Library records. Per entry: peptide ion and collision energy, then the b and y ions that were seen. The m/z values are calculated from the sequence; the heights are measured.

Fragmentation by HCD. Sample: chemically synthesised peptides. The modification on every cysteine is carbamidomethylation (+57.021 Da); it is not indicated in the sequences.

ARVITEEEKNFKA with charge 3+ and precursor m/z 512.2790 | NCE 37
218.150 29.1% (y2)
228.146 31.7% (b2)
240.134 26.7% (y4++)
271.176 15.1% (b5++)
304.182 7.2% (y5++)
327.214 55.1% (b3)
335.698 1.5% (b6++)
365.218 11.1% (y3)
368.703 3.2% (y6++)
433.224 1.3% (y7++)
440.298 100.0% (b4)
479.261 17.8% (y4)
528.788 7.8% (b9++)
541.346 60.7% (b5)
548.269 2.1% (y9++)
585.809 40.3% (b10++)
607.356 16.5% (y5)
659.344 15.2% (b11++)
670.388 84.0% (b6)
732.396 3.4% (y12++)
736.399 9.2% (y6)
799.431 52.2% (b7)
865.441 7.8% (y7)
928.473 36.7% (b8)
994.484 2.5% (y8)
1056.568 15.0% (b9)
1095.532 2.0% (y9)
1170.611 1.6% (b10)

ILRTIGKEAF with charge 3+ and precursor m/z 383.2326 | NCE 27
166.086 12.1% (y1)
192.142 0.4% (b3++)
227.175 1.2% (b2)
237.123 6.5% (y2)
242.666 1.2% (b4++)
276.145 0.1% (y5++)
299.208 0.3% (b5++)
332.687 0.2% (y6++)
366.166 1.3% (y3)
383.277 1.2% (b3)
461.261 18.6% (y8++)
484.324 7.2% (b4)
491.806 3.4% (b9++)
494.261 1.0% (y4)
517.803 100.0% (y9++)
551.282 9.2% (y5)
597.408 0.7% (b5)
654.430 0.7% (b6)
664.366 0.6% (y6)
765.414 0.5% (y7)
782.525 0.3% (b7)

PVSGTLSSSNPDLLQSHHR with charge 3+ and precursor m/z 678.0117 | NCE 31
175.119 29.7% (y1)
197.128 75.1% (b2)
225.122 2.5% (y3++)
268.638 2.9% (y4++)
284.160 26.6% (b3)
312.178 31.5% (y2)
332.667 5.1% (y5++)
341.182 17.1% (b4)
389.209 8.4% (y6++)
442.230 11.7% (b5)
445.751 17.5% (y7++)
449.237 17.7% (y3)
503.265 1.6% (y8++)
536.269 40.6% (y4)
551.791 38.8% (y9++)
555.314 10.1% (b6)
608.813 6.9% (y10++)
642.346 4.5% (b7)
652.329 10.0% (y11++)
664.327 47.5% (y5)
695.845 16.8% (y12++)
729.378 2.8% (b8)
739.361 39.7% (y13++)
777.411 35.2% (y6)
795.903 21.2% (y14++)
816.410 3.6% (b9)
846.427 10.0% (y15++)
874.937 19.0% (y16++)
890.495 25.7% (y7)
918.453 100.0% (y17++)
930.453 10.0% (b10)
967.988 16.0% (y18++)
1005.522 7.4% (y8)
1102.575 50.8% (y9)
1142.532 9.0% (b12)
1216.618 8.0% (y10)
1255.616 2.2% (b13)
1303.650 9.1% (y11)
1390.682 7.4% (y12)
1477.714 8.0% (y13)

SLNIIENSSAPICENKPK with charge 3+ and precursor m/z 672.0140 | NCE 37
147.113 14.3% (y1)
201.123 72.5% (b2)
244.166 43.2% (y2)
315.166 68.0% (b3)
372.261 10.4% (y3)
388.192 2.1% (y6++)
428.250 16.4% (b4)
486.303 14.3% (y4)
493.260 32.0% (y8++)
528.779 7.1% (y9++)
541.334 3.0% (b5)
615.346 10.0% (y5)
615.811 4.3% (y11++)
672.832 9.1% (y12++)
737.354 4.1% (y13++)
775.377 40.8% (y6)
793.896 3.1% (y14++)
888.461 14.0% (y7)
907.459 2.2% (y16++)
985.514 100.0% (y8)
1056.551 20.3% (y9)
1126.574 2.8% (b11)
1143.583 15.3% (y10)
1230.615 9.7% (y11)
1344.658 7.3% (y12)
1473.700 4.3% (y13)
1586.784 2.2% (y14)

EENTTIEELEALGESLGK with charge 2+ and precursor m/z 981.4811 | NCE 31
147.113 13.4% (y1)
204.134 19.1% (y2)
259.092 13.7% (b2)
317.218 10.1% (y3)
373.135 11.6% (b3)
404.250 30.6% (y4)
474.183 8.6% (b4)
533.293 11.4% (y5)
590.314 63.2% (y6)
688.315 7.1% (b6)
703.398 34.0% (y7)
774.436 38.5% (y8)
903.478 40.4% (y9)
1016.562 32.2% (y10)
1145.605 40.7% (y11)
1274.647 100.0% (y12)
1387.731 50.3% (y13)
1488.779 36.8% (y14)
1589.827 12.1% (y15)